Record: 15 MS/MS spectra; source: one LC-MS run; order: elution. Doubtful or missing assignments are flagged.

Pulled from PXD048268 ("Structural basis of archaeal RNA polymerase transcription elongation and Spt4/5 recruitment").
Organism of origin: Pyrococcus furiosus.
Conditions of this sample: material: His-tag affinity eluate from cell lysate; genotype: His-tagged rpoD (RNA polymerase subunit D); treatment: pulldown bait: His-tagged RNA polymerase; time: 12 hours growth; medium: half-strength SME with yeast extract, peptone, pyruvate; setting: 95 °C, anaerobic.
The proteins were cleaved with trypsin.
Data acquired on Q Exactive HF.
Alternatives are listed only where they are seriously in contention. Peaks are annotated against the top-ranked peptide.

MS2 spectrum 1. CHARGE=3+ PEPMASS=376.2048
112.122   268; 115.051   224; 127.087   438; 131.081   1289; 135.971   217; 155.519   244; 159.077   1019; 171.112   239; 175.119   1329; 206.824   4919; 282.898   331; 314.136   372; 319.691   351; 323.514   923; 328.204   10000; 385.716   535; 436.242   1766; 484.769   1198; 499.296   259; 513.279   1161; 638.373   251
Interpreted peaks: {"a2": 131.081, "b2": 159.077, "y1": 175.119, "PTD internal": 314.136, "y5-NH3(2+)": 319.691, "y8(3+)": 323.514, "y5(2+)": 328.204, "y6(2+)": 385.716, "y7(2+)": 436.242, "y8(2+)": 484.769, "y9(2+)": 513.279, "y5-NH3": 638.373}
Peptide: TGPTDPNLRR
Chance of being right: 0.99
Matched intensity: 74%; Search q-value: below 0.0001

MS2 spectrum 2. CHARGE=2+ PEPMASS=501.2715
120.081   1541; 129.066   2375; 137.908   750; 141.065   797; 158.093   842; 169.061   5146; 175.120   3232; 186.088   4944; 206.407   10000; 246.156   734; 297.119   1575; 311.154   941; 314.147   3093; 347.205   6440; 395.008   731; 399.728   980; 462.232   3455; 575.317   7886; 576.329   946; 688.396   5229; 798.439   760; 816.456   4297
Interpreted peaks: {"a2": 158.093, "b2-NH3": 169.061, "y1": 175.120, "b2": 186.088, "y2": 246.156, "b3-NH3": 297.119, "b3": 314.147, "y3": 347.205, "y7-H2O(2+)": 399.728, "y4": 462.232, "y5": 575.317, "y6": 688.396, "y7": 816.456}
Peptide: GQQILDTAR
Chance of being right: 0.90
Matched intensity: 72%; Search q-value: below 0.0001

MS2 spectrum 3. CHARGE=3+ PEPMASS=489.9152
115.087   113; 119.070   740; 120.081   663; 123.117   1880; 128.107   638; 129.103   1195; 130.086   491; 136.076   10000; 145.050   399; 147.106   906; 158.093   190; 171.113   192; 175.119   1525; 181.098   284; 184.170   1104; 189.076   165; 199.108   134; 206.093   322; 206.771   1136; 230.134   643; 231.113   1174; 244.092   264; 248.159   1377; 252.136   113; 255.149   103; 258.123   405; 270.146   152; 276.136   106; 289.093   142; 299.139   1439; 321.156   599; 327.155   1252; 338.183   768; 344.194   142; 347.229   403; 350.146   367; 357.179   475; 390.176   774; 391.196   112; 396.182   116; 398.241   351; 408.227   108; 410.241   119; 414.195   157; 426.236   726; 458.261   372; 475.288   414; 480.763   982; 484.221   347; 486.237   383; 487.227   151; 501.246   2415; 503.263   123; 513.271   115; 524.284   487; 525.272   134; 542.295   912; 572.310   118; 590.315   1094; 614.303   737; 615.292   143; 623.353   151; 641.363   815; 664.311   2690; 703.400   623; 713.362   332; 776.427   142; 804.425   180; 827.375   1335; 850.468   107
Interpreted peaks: {"Imm-Y": 136.076, "y1-NH3": 158.093, "y1": 175.119, "b2-NH3": 199.108, "PTA-H2O internal": 252.136, "PTA internal": 270.146, "y2-NH3": 321.156, "y2": 338.183, "SPTA internal": 357.179, "AGVY internal": 391.196, "y5(2+)": 414.195, "PTAGV internal": 426.236, "y3-NH3": 484.221, "y3": 501.246, "b6-H2O": 524.284, "b6-NH3": 525.272, "b6": 542.295, "b7-H2O": 623.353, "b7": 641.363, "y4": 664.311, "a8": 776.427, "b8": 804.425, "y5": 827.375}
Peptide: KSPTAGVYYYYR
Chance of being right: 0.99
Matched intensity: 49%; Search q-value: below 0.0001
Apparently also in the isolation window: QFLDQVTK (2+, m/z 489.77): y2 248.159, b2 276.136, y3 347.229, y4 475.288, y5 590.315, y6 703.400, y7 850.468

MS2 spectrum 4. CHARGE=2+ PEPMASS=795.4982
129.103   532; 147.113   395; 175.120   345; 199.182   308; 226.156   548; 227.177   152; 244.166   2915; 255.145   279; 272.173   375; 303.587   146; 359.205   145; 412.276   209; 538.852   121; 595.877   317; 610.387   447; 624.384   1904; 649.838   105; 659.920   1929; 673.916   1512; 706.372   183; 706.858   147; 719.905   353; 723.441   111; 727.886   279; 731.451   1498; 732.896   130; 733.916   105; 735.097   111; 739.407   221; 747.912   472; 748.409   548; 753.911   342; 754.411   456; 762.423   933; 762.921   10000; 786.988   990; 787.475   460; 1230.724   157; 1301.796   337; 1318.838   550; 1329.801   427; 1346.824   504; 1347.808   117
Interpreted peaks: {"y1-H2O": 129.103, "y1": 147.113, "y2-H2O": 226.156, "y2": 244.166, "b3": 412.276, "b9(2+)": 538.852, "b10(2+)": 595.877, "b11(2+)": 624.384, "b12(2+)": 673.916, "p-NH3(2+)": 786.988, "b11-NH3": 1230.724, "a12": 1318.838, "b12-NH3": 1329.801, "b12": 1346.824}
Peptide: VRRPLIIVENGVPK
Chance of being right: 0.90
Matched intensity: 35%; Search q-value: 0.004

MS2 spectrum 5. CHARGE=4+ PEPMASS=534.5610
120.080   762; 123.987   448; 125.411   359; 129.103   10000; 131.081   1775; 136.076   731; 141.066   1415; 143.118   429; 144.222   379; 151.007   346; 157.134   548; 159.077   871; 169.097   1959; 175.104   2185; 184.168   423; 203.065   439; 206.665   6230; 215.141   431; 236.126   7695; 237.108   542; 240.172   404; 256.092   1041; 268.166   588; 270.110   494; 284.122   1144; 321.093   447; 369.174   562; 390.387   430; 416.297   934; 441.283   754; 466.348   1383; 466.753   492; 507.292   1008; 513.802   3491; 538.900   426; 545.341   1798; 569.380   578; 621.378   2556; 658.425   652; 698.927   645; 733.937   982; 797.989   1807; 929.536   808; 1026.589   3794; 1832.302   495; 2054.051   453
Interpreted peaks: {"a2": 131.081, "b2-H2O": 141.066, "b2": 159.077, "b3-H2O": 256.092, "PAV internal": 268.166, "PGD internal": 270.110, "DPA internal": 284.122, "PGDV internal": 369.174, "y3": 416.297, "y9(2+)": 513.802, "y4": 545.341, "y18(3+)": 621.378, "y5": 658.425, "y14(2+)": 733.937, "y15(2+)": 797.989, "y8": 929.536, "y9": 1026.589}
Peptide: ASDPAVKALGAKPGDVIEIKR
Chance of being right: 0.90
Matched intensity: 37%; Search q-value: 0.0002

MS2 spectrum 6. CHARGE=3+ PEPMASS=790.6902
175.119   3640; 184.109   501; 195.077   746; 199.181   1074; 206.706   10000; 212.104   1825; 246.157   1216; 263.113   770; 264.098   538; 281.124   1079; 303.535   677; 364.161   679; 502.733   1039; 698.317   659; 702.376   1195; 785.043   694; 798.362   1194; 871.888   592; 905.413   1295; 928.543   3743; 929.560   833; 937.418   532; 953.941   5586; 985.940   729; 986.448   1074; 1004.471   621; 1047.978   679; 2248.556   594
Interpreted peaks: {"y1": 175.119, "a2": 184.109, "b2-NH3": 195.077, "b2": 212.104, "b3-H2O": 281.124, "y7(2+)": 502.733, "y10(2+)": 698.317, "y13(2+)": 871.888, "y14-CH4SO(2+)": 905.413, "y14(2+)": 937.418, "y15-CH4SO(2+)": 953.941, "y15(2+)": 985.940, "y7-H2O": 986.448, "y7": 1004.471}
Peptide: NPSTPMM(ox)TVYLDEEHRYDR
Chance of being right: 0.75
Runners-up: NPSTPM(ox)MTVYLDEEHRYDR, 0.15

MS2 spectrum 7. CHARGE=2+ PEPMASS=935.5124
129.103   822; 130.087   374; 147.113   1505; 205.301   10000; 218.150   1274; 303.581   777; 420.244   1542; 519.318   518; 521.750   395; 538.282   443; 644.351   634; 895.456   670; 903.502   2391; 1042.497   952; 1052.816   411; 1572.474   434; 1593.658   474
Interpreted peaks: {"y1-H2O": 129.103, "y1-NH3": 130.087, "y1": 147.113, "y2": 218.150, "y4": 420.244, "y5": 519.318, "b9(2+)": 521.750, "b8": 895.456, "p-CH4SO(2+)": 903.502, "b9": 1042.497}
Peptide: GLNPIREDM(ox)PLVVTTAK
Chance of being right: 0.90
Matched intensity: 44%; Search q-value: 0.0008

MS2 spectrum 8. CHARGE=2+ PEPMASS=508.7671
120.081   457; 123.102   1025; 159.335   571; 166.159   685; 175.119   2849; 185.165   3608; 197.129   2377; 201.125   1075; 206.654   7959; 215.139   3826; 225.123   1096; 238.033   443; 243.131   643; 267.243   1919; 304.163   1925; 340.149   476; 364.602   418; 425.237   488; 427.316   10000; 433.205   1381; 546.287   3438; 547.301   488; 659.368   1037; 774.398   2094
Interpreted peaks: {"y1": 175.119, "a2": 215.139, "b2-H2O": 225.123, "b2": 243.131, "y2": 304.163, "b3-H2O": 340.149, "y3": 433.205, "y4": 546.287, "y5": 659.368, "y6": 774.398}
Peptide: ELDLLEER
Chance of being right: 0.99
Matched intensity: 37%; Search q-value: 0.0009

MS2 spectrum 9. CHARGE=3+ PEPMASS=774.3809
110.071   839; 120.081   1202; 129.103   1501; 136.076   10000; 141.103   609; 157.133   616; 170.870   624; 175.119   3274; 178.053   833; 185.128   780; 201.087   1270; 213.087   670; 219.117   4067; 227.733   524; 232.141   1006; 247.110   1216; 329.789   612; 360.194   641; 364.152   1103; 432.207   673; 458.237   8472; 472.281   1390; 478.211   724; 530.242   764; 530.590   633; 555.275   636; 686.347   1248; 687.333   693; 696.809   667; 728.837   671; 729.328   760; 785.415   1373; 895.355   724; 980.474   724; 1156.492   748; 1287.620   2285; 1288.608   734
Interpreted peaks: {"Imm-Y": 136.076, "y1": 175.119, "PD internal": 213.087, "a2": 219.117, "y2": 232.141, "b2": 247.110, "b3": 360.194, "y4": 458.237, "y6": 686.347, "b13(2+)": 687.333, "y7": 785.415, "y12": 1287.620}
Peptide: M(ox)VLNGPDKYPGANYVIDPEGR
Chance of being right: 0.90
Matched intensity: 63%; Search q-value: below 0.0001

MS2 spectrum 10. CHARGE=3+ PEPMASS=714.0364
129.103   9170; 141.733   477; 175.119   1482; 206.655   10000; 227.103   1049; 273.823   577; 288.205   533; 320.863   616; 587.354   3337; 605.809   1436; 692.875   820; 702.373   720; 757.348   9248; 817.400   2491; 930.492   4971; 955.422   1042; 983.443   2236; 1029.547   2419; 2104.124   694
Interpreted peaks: {"y1": 175.119, "PE internal": 227.103, "y5": 587.354, "b11(2+)": 605.809, "y6": 702.373, "b7": 757.348, "y7": 817.400, "y8": 930.492, "b9": 983.443, "y9": 1029.547}
Peptide: RVEAGEDPEKVLDDLGLER
Chance of being right: 0.90
Matched intensity: 55%; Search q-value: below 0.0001

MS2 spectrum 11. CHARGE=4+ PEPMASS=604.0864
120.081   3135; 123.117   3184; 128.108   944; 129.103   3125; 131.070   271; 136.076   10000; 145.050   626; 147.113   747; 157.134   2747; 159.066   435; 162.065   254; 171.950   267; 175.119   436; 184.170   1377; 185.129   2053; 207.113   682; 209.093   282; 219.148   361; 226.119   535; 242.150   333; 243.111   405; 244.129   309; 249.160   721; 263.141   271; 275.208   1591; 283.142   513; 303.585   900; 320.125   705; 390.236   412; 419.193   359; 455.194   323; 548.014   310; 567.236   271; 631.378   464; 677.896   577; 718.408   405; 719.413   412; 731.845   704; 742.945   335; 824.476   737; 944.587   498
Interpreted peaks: {"Imm-F": 120.081, "y1-H2O": 129.103, "Imm-Y": 136.076, "y1": 147.113, "a2": 157.134, "b2": 185.129, "IQ internal": 242.150, "QN internal": 243.111, "DK internal": 244.129, "VY internal": 263.141, "y2": 275.208, "DGF internal": 320.125, "y3": 390.236, "DGFV internal": 419.193, "y6": 631.378, "y7": 718.408, "y14(2+)": 742.945, "y15(2+)": 824.476, "y9": 944.587}
Peptide: LAYDGFVYIQNGKLLSGAIDKK
Chance of being right: 0.90
Matched intensity: 67%; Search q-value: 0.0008

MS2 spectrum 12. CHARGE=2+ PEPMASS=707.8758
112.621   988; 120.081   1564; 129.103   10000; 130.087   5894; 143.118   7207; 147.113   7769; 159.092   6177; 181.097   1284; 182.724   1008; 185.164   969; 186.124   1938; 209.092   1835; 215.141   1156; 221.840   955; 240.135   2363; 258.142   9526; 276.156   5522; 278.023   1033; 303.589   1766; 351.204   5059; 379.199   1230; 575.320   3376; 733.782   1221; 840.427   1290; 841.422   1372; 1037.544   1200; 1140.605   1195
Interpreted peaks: {"Imm-F": 120.081, "y1-H2O": 129.103, "y1-NH3": 130.087, "y1": 147.113, "Imm-W": 159.092, "a2": 181.097, "GK internal": 186.124, "b2": 209.092, "y2-H2O": 258.142, "y2": 276.156, "a4": 351.204, "b4": 379.199, "y4": 575.320, "b8": 840.427}
Peptide: (pyro)-QPGLGKFEWIEK
Chance of being right: 0.90
Matched intensity: 74%; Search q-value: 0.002

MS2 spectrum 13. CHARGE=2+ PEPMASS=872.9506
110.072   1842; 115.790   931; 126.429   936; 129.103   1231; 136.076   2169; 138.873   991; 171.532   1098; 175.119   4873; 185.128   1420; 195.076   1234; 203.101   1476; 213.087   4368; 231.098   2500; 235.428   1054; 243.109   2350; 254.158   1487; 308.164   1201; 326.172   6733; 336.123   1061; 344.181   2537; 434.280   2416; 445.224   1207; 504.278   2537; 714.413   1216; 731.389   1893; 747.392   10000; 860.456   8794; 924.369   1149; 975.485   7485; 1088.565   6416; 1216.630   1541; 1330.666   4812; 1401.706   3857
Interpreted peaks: {"y1": 175.119, "LA internal": 185.128, "a2": 203.101, "b2-H2O": 213.087, "b2": 231.098, "NQ internal": 243.109, "b3-H2O": 326.172, "b3": 344.181, "y4": 504.278, "y7": 860.456, "y8": 975.485, "y9": 1088.565, "y10": 1216.630, "y11": 1330.666, "y12": 1401.706}
Peptide: ETLANQLDIGWTVER
Chance of being right: 0.99
Matched intensity: 65%; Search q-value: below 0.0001

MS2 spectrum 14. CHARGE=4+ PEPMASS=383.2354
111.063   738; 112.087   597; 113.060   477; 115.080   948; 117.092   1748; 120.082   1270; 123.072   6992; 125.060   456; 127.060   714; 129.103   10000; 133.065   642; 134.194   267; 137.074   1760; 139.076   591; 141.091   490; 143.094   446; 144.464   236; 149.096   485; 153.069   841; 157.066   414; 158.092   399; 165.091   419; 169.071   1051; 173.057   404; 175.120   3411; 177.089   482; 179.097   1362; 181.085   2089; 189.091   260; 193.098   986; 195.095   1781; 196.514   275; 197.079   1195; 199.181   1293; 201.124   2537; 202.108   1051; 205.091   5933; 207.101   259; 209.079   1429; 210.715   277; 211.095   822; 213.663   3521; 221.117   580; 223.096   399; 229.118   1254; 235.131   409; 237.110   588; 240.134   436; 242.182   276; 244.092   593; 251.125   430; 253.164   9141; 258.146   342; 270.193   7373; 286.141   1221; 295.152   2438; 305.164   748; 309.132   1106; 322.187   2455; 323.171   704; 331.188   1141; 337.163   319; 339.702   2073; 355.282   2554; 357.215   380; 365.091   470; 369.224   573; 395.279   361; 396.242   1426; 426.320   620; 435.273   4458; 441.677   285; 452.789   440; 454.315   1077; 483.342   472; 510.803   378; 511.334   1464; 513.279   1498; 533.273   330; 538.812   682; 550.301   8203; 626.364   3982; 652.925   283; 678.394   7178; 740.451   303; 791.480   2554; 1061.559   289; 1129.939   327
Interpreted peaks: {"Imm-R-NH3": 112.087, "Imm-F": 120.082, "y1-NH3": 158.092, "GD internal": 173.057, "y1": 175.120, "DL-CO internal": 201.124, "DL internal": 229.118, "AGD internal": 244.092, "b2-NH3": 253.164, "b2": 270.193, "GDL internal": 286.141, "y2-NH3": 305.164, "y2": 322.187, "y5-NH3(2+)": 331.188, "y5(2+)": 339.702, "a3": 355.282, "LKD internal": 357.215, "y6(2+)": 396.242, "a4": 426.320, "y3": 435.273, "y7(2+)": 452.789, "b4": 454.315, "a5": 483.342, "b5": 511.334, "y4-NH3": 533.273, "y9(2+)": 538.812, "y4": 550.301, "b6": 626.364, "y5": 678.394, "y6": 791.480}
Peptide: LRLAGDLLKDLFR
Chance of being right: 0.99
Matched intensity: 52%; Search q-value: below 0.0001

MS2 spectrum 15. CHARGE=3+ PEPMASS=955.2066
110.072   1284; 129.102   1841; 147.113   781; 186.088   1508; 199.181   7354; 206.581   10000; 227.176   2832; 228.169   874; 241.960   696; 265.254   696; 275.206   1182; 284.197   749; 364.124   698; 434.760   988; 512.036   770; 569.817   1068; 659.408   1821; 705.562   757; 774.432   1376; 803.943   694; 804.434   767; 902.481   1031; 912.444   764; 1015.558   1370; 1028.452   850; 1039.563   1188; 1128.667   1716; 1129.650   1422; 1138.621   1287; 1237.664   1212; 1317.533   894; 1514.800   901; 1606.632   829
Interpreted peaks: {"Imm-H": 110.072, "y1-H2O": 129.102, "y1": 147.113, "AN internal": 186.088, "a2": 199.181, "b2": 227.176, "VK internal": 228.169, "y2": 275.206, "b3": 284.197, "b10(2+)": 569.817, "y6": 659.408, "y7": 774.432, "b15(2+)": 803.943, "y8": 902.481, "y9": 1015.558, "b9": 1039.563, "y10": 1128.667, "b10": 1138.621}
Peptide: LIGYDIHLNVVLANAELLQDGEVVKK
Chance of being right: 0.90
Matched intensity: 57%; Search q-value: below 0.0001